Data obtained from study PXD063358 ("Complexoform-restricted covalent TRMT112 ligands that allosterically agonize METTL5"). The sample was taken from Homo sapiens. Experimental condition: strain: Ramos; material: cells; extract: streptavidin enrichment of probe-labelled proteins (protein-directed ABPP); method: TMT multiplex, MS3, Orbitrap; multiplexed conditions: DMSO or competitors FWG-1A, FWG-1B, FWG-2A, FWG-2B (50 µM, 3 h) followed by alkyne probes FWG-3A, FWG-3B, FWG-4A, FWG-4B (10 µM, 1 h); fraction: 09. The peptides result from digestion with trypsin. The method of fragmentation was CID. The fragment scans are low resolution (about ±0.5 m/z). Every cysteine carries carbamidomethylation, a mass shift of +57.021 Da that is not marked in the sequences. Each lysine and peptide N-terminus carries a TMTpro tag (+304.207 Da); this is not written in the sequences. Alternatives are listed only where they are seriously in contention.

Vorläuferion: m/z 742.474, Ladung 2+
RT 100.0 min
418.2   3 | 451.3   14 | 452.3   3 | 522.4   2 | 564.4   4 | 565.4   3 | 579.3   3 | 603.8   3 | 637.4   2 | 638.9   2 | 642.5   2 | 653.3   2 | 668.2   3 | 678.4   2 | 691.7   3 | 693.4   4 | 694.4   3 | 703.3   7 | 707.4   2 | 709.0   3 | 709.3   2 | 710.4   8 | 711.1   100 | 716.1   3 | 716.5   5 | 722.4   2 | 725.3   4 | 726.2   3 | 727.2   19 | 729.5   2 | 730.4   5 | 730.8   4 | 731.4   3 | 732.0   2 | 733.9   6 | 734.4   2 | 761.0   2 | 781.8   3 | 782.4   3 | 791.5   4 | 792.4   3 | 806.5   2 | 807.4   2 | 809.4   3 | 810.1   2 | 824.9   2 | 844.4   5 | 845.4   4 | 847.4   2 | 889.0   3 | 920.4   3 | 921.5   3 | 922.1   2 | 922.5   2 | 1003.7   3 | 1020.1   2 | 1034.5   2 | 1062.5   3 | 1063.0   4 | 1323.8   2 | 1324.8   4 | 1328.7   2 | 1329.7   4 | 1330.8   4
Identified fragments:
418.2 → b1
451.3 → y1
452.3 → y1 13C
564.4 → y2
678.4 → b3
693.4 → y3
791.5 → b4
806.5 → y4
Sequence: LM(+15.99)LIELK [0.90]
Chemical formula: C56[13C]14H124N10[15N]4O17S; Monoisotopic mass: 1482.9341 Da; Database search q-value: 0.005; Protein's organism: Homo sapiens; Order taken from the database: M2-L3